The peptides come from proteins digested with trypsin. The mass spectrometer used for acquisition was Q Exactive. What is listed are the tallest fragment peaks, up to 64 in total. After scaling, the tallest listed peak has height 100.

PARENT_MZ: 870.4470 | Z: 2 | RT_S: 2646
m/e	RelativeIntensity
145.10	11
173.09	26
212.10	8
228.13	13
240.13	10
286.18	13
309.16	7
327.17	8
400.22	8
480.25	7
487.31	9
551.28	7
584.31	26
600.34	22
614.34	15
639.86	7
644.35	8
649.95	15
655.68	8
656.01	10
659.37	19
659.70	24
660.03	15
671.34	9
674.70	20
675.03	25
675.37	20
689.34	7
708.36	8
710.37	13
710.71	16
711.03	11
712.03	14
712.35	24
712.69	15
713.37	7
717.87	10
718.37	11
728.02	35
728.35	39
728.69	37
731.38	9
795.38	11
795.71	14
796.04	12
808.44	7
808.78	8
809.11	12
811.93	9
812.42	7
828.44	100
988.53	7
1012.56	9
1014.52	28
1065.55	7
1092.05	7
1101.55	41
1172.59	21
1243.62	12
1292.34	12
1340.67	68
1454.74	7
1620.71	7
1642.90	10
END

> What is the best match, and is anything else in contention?
TALNPAASWPFPTGGRP
ID confidence: 0.99
Next best: none found

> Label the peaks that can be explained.
a2 (145.10) | b2 (173.09) | internal-PAA (240.13) | b3 (286.18) | internal-PAAS (327.17) | b4 (400.22) | b5-NH3 (480.25) | y6 (584.31) | y7-H2O (713.37) | y7 (731.38) | y8 (828.44) | y9 (1014.52) | y10 (1101.55) | y11 (1172.59) | y12 (1243.62) | y13 (1340.67)